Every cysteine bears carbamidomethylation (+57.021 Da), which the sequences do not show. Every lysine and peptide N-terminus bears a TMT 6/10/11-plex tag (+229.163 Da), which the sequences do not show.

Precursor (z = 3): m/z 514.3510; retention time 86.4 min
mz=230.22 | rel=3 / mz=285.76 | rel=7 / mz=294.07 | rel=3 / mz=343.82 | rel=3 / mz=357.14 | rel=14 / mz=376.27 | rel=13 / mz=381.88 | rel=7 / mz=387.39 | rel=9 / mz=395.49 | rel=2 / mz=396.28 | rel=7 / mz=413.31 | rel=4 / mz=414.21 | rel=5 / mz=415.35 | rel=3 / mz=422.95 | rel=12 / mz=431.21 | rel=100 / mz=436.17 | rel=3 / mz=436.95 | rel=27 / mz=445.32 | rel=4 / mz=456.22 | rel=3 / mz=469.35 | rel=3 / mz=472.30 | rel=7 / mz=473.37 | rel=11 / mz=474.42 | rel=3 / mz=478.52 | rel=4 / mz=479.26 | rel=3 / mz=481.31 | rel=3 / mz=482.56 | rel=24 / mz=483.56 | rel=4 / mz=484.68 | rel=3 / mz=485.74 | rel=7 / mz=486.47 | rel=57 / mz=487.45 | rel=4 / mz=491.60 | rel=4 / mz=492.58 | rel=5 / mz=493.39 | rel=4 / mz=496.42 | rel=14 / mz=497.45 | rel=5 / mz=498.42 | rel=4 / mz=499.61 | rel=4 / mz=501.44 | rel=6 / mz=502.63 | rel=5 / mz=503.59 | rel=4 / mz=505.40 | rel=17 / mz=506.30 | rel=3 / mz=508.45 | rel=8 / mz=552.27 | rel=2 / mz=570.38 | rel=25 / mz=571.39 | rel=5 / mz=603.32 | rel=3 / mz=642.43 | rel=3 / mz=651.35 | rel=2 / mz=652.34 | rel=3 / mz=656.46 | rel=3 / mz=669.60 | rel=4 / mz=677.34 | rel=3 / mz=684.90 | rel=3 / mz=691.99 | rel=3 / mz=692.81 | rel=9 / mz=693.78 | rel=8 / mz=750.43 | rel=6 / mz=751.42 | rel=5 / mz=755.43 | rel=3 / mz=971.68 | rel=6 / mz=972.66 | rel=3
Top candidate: KVSVVPPK
Est. probability: 99%
Elemental formula: C64[13C]12H132N13[15N]3O16
Matched intensity: 29%
Bonds covered: 5 of 7
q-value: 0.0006
From protein: Titin (Ttn, A2ASS6)
Organism: Mus musculus
Annotated peaks:
m/z 376.27: y1+
m/z 387.39: b3++
m/z 436.95: b4++
m/z 473.37: y2+
m/z 474.42: y2+ M+1
m/z 486.47: b5++
m/z 570.38: y3+
m/z 571.39: y3+ M+1
m/z 971.68: b5+
m/z 972.66: b5+ M+1

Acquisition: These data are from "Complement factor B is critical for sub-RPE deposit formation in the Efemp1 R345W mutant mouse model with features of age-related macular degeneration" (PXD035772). The origin of the sample is Mus musculus. Peptides were produced with trypsin as the protease. Fragmentation by CID; spectra measured on Orbitrap Fusion Lumos. Low-resolution MS/MS; allow 0.5 m/z on fragment masses.